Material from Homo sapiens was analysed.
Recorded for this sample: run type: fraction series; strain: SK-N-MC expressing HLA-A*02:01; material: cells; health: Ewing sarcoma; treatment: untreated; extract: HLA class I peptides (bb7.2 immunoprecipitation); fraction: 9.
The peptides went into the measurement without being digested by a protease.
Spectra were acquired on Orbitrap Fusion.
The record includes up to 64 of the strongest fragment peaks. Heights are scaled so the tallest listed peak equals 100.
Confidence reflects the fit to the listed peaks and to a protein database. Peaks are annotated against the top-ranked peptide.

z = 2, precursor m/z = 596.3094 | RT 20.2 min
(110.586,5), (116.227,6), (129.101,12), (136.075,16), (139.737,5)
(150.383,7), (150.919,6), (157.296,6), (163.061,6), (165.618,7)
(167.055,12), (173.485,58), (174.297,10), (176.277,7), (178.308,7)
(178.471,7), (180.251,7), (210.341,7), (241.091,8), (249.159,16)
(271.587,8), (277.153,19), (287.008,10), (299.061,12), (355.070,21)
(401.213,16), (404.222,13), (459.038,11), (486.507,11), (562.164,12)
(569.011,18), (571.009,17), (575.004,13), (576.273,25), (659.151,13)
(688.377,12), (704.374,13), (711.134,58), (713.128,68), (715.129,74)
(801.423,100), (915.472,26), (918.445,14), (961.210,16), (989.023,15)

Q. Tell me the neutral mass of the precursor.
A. 1190.604 Da, the result of (m/z minus 1.00728) times 2.

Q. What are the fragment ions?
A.
y4+: 404.222
y6+ +GD: 576.273
y7+ +K: 704.374
y8+ +P: 801.423
y8++: 401.213
y9+ +N: 915.472
b2+ +YL: 277.153
a2+: 249.159
imm(Y): 136.075

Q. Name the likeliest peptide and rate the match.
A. YLNPKGDSARA
Certainty: 99%
Runners-up: none

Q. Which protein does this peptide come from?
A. Condensin complex subunit 1 (NCAPD2, Q15021), residues 701 to 711.

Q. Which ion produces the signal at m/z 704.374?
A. Identity of m/z 704.374: y7+ - the last 7 residues (KGDSARA), charge 1+.

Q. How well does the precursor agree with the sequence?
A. Calculation gives m/z 596.3095, hence an error of -0.1 ppm.